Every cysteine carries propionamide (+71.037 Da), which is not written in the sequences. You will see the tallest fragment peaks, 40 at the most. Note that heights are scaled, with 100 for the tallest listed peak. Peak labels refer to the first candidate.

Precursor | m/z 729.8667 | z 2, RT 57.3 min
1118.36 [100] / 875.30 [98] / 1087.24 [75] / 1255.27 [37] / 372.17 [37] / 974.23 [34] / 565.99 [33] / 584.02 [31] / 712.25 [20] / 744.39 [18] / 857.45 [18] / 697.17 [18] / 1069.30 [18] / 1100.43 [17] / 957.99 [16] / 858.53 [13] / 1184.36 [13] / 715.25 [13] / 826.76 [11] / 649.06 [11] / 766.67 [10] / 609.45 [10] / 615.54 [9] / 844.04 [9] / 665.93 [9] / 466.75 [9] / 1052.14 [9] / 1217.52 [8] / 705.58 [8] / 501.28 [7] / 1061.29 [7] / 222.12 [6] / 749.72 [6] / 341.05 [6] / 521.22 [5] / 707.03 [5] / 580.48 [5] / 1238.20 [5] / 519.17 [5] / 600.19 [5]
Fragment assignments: 372.17: y4, 501.28: y5 +E, 744.39: y7 +EN, 875.30: y8 +M, 974.23: y9 +V, 1061.29: y10 +S, 1118.36: y11 +G, 1217.52: y12 +V, 609.45: y12++, 665.93: y13++ +L, 341.05: b4, 584.02: b7 +GSV, 715.25: b8 +M, 844.04: b9 +E, 1087.24: b11 +NE, 1184.36: b12 +P, 1255.27: b13 +A, 1100.43: y11-H2O, 600.19: y12-H2O++, 697.17: b8-H2O, 1069.30: b11-H2O, 1238.20: b13-NH3
Peptide call: GALVGSVMENEPAGK
Estimated confidence: 0.99
Mods: none; Chemical formula: C61H103N17O22S; Calculated mass: 1457.7184 Da; Error: +0.3 ppm; Intensity explained: 74%; Bonds covered: 12 of 14; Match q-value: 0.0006; Protein: Probable periplasmic serine endoprotease DegP-like (Defa_11790, A0ABQ0E7R8); Organism: Desulfovibrio falkowii; Neutral mass: 1457.719 Da; Order not shown by the fragments: G1-A2, G14-K15

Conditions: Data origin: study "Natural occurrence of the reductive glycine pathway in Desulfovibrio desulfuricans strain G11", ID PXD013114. The biological source of the sample is Desulfovibrio falkowii. Experimental condition: strain: G11 (DSM 7057); material: cells; medium: heterotrophic (acetate/H2/CO2/sulphate); time: late exponential phase. Digest: trypsin. Tandem mass spectra were obtained on LTQ Orbitrap by means of CID fragmentation. Fragment tolerance: 0.5 m/z.